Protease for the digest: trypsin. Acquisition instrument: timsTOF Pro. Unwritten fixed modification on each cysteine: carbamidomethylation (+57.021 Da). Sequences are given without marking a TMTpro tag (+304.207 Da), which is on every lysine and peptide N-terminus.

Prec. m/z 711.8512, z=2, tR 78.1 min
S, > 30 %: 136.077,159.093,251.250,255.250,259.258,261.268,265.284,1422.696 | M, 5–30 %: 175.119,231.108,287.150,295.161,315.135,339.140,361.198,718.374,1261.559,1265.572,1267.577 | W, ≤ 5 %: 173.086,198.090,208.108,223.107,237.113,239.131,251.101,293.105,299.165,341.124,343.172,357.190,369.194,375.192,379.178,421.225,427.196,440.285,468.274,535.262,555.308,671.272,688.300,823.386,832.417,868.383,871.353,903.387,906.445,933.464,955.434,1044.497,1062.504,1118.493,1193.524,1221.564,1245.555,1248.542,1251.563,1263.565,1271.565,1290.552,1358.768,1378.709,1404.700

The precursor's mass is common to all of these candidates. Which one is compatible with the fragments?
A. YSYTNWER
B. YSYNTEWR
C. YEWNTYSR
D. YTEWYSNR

Answer: B (YSYNTEWR).

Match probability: 99%
Interpreted peaks: 175.12 y1 | 361.20 y2 | 955.43 y7 | 468.27 b1 | 555.31 b2 | 718.37 b3 | 832.42 b4 | 933.46 b5 | 1062.50 b6 | 688.30 y5-NH3 | 1044.50 b6-H2O | 440.29 a1 | 1422.70 prec | 136.08 Y immonium | 159.09 W immonium